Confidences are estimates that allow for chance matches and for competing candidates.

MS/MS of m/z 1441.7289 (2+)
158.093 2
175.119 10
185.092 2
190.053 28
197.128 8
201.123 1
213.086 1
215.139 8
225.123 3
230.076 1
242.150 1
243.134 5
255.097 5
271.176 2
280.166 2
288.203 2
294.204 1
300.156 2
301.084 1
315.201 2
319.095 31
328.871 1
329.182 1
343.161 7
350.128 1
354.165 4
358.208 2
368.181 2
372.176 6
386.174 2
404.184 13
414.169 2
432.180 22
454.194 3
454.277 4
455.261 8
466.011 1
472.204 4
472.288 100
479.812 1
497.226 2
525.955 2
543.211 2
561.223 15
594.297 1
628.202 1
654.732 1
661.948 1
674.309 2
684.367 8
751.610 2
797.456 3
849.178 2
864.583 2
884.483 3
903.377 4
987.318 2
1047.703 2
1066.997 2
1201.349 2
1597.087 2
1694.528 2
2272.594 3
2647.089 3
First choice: [Acetyl]-M[Oxidation]EIELNDLIADLQSLNQSLPDPSLR
Match confidence: secure
Calculated mass: 2881.4379 Da
Protein match: Ubiquitin-like modifier-activating enzyme 5 (KIW84_051696, A0A9D5ADZ1)
Residues: 1-25
Protein's organism: Pisum sativum
Precursor neutral mass: 2881.443 Da
Residues whose order the peaks leave open: N6-D7, L8-Q17, P20-D21, P22-S23
Annotation:
ion	m/z
y1-NH3	158.093
y1	175.119
internal PS	185.092
b1	190.053
internal SL	201.123
internal PD	213.086
internal EI-CO	215.139
internal EI-H2O	225.123
internal ND	230.076
internal LQ	242.150
internal EI	243.134
b2-CH4SO	255.097
y2-NH3	271.176
y2	288.203
internal IAD	300.156
b2-H2O	301.084
b2	319.095
internal LQS	329.182
internal LND	343.161
internal EIE-H2O	354.165
y3-NH3	358.208
b3-CH4SO	368.181
internal EIE	372.176
a3	404.184
b3-H2O	414.169
b3	432.180
y4-H2O	454.277
y4-NH3	455.261
internal ELND	472.204
y4	472.288
b4-CH4SO	497.226
b4-H2O	543.211
b4	561.223
b5	674.309
y6	684.367
y7	797.456
y8	884.483
b7	903.377

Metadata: The sample derives from Lathyrus oleraceus subsp. oleraceus. The sample: material: seed protein isolate. Proteins were cut into peptides with trypsin. The mass spectrometer used for acquisition was Q Exactive.